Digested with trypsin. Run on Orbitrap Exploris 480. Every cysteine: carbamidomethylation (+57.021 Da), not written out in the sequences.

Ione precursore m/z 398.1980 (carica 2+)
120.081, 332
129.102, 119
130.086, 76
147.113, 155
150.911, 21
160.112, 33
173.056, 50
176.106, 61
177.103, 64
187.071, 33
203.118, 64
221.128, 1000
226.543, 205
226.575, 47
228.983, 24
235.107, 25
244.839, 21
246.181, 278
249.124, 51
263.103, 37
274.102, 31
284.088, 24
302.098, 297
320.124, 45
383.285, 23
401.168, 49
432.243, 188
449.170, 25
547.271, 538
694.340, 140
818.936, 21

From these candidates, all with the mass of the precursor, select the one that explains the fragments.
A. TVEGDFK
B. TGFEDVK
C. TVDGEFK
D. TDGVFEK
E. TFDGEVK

(E)

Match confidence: 0.99
Explained peaks: 120.081: imm. F; 129.102: y(1)-H2O+; 130.086: y(1)-NH3+; 147.113: y(1)+; 173.056: internal DG; 187.071: internal GE; 221.128: a(2)+; 235.107: internal FD-CO; 246.181: y(2)+; 249.124: b(2)+; 263.103: internal FD; 284.088: internal DGE-H2O; 302.098: internal DGE; 320.124: internal FDG; 401.168: internal DGEV; 432.243: y(4)+; 547.271: y(5)+; 694.340: y(6)+